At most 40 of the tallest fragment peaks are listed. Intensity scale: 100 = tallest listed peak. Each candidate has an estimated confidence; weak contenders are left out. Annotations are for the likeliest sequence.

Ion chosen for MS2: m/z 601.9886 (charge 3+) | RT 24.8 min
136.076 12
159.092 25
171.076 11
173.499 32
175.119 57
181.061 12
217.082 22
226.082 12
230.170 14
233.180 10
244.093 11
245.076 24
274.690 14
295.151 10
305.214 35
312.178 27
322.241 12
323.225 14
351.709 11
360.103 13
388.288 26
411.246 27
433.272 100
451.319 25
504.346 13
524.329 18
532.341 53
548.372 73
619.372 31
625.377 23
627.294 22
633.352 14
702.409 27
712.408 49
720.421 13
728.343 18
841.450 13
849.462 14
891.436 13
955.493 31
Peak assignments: 175.119 -> y(1) +R; 312.178 -> y(2) +H; 411.246 -> y(3) +V; 524.329 -> y(4) +L; 625.377 -> y(5) +T; 712.408 -> y(6) +S; 841.450 -> y(7) +E; 955.493 -> y(8) +N; 433.272 -> b(1) +[+304.2071]-Q; 532.341 -> b(2) +V; 619.372 -> b(3) +S; 720.421 -> b(4) +T; 849.462 -> b(5) +E; 295.151 -> y(2)-NH3; 702.409 -> b(4)-H2O; 504.346 -> a(2); 217.082 -> internal ES; 226.082 -> internal EN-H2O; 244.093 -> internal EN; 305.214 -> whole tag
Top hit: [+304.2071]-QVSTENESTLVHR
Assignment confidence: 99%
Formula: C69[13C]7H127N21[15N]2O27
Calculated monoisotopic mass: 1802.9447 Da
Error: -0.4 ppm
Explained intensity: 60%
Bond coverage: 12 of 12
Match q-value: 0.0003
Neutral mass: 1802.944 Da
Stretches of unproven order: none

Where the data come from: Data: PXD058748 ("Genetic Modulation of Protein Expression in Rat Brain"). Sample species: Rattus norvegicus. Peptides were produced with trypsin as the protease. MS instrument: Orbitrap Fusion | fragmentation: HCD.